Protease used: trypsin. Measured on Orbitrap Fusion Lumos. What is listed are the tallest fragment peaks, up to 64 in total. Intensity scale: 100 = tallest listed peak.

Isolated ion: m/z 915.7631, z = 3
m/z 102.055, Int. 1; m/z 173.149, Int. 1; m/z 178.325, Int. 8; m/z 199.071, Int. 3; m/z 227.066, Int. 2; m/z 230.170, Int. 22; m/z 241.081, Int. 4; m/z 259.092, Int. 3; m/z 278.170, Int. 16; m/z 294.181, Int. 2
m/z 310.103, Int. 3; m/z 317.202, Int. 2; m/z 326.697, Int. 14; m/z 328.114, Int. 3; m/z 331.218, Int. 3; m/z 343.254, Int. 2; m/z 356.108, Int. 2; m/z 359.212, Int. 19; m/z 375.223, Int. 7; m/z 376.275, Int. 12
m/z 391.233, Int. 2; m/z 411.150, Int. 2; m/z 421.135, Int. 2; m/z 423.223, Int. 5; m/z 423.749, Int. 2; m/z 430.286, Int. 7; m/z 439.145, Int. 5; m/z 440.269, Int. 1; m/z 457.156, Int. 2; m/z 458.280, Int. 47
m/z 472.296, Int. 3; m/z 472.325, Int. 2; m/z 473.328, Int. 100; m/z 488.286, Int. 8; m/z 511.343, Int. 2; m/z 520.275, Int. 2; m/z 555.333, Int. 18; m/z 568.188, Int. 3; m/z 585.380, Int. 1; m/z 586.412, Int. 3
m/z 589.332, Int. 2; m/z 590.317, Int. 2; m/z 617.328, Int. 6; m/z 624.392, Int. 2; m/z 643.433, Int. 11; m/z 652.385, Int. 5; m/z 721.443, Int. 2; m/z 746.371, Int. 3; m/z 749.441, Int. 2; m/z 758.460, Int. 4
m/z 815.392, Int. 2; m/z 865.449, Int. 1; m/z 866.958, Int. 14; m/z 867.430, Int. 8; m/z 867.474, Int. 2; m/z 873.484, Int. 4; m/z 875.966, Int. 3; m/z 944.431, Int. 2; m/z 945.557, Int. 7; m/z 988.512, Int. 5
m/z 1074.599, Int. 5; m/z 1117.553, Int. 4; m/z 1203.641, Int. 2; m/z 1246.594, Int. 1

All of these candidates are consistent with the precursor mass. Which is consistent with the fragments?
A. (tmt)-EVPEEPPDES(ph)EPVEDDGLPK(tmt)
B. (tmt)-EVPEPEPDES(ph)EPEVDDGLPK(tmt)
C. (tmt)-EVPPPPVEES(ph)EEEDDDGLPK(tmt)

C, peptide (tmt)-EVPPPPVEES(ph)EEEDDDGLPK(tmt). b and y ions matched: 9 for A, 9 for B and 17 for C.

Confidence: confident
Interpreted peaks: 473.328 is y2, 458.280 is b2, 230.170 is intact tag, 359.212 is b1, 555.333 is b3, 376.275 is y1, 643.433 is y4, 488.286 is int. PPPPV, 945.557 is b7, 430.286 is a2, 617.328 is int. PPPPVE, 1074.599 is b8, 988.512 is y7, 652.385 is b4, 423.223 is int. PPVE, 241.081 is int. EE-H2O, 873.484 is y6, 1117.553 is y8, 758.460 is y5, 259.092 is int. EE, 331.218 is a1, 586.412 is y3, 721.443 is a5, 624.392 is a4, 391.233 is int. VPPP, 1203.641 is b9, 520.275 is int. PPPVE, 749.441 is b5, 294.181 is int. VPP, 440.269 is b2-H2O, 102.055 is immonium E, 1246.594 is y9